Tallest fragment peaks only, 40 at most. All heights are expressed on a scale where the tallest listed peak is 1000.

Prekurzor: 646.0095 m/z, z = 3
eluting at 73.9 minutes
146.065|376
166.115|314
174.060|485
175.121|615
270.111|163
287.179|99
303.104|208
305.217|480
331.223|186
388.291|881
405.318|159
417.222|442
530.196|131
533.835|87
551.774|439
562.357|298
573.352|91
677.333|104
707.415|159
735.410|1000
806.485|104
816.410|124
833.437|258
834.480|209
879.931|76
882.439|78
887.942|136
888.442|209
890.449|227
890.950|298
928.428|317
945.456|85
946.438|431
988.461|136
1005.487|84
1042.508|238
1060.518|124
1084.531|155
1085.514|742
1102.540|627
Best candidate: (+42.01)-MEK(+304.21)VPGDMEIERR
Match probability: 99%
Other contenders: none close
Formula: C75[13C]7H139N21[15N]2O26S2; Calculated mass: 1934.9879 Da; Backbone bonds with an ion: 9 of 12; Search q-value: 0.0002; Protein: Cytoglobin (Cygb, Q9CX80); Protein's organism: Mus musculus
Marked peaks: 175.121 is y1; 331.223 is y2; 166.115 is y2++; 573.352 is y4; 287.179 is y4++; 833.437 is y6; 417.222 is y6++; 1005.487 is y8; 1102.540 is y9; 551.774 is y9++; 174.060 is b1; 303.104 is b2; 735.410 is b3; 834.480 is b4; 816.410 is y6-NH3; 988.461 is y8-NH3; 1084.531 is y9-H2O; 1085.514 is y9-NH3; 146.065 is a1; 707.415 is a3; 806.485 is a4; 270.111 is PGD internal; 530.196 is PGDME internal; 562.357 is EK(+304.21) internal; 305.217 is cleaved tag

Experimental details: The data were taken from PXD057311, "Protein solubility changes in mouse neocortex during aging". This one is from Mus musculus. The sample: run type: fraction series; material: neocortex; fraction: basic pH fraction 42. Proteins were subjected to digestion with trypsin. Measured on Orbitrap Exploris 480 (HCD).